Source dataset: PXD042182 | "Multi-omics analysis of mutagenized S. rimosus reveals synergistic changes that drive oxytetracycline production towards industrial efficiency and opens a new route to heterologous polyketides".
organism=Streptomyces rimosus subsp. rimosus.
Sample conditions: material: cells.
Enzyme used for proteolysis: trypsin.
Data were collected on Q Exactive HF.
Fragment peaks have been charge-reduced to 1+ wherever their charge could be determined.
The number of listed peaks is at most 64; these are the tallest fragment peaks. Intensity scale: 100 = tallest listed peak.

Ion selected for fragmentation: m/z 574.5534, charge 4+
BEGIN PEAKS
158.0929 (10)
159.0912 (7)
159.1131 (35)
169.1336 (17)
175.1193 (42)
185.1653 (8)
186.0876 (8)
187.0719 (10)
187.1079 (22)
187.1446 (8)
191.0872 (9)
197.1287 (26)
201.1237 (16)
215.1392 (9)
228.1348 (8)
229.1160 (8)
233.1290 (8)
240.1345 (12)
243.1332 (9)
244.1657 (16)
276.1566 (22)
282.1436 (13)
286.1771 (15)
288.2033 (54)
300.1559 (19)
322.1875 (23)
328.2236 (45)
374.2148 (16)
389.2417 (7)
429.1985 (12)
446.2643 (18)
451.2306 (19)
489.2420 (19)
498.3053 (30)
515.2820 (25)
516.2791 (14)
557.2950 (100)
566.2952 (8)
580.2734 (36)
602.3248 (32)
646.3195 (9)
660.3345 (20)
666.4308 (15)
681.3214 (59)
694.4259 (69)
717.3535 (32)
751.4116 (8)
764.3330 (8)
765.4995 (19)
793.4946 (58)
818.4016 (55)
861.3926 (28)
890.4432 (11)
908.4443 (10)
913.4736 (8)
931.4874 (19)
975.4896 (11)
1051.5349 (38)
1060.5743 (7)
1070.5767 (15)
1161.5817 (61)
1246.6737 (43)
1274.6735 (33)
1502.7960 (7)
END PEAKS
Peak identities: y1-17 (158.0929), a2 (159.1131), y1 (175.1193), b2 (187.1079), b3 (286.1771), y2 (322.1875), y3 (451.2306), y4 (580.2734), y5 (681.3214), y7-18 (890.4432), y7 (908.4443), b11 (1161.5817), a12 (1246.6737), b12 (1274.6735)
Sequence: SVVLIHHTGC[+57.0215]GLLNLTEEFR (confidence 99%)
Elemental formula: C101H163N29O30S | Calculated monoisotopic mass: 2294.1841 Da | Explained intensity: 29% | Backbone bonds with an ion: 10 of 19 | From protein: carbonic anhydrase (mtcA1, A0ABY3Z9C0) | Location: 104-123 | Organism: Streptomyces rimosus | Neutral mass: 2294.184 Da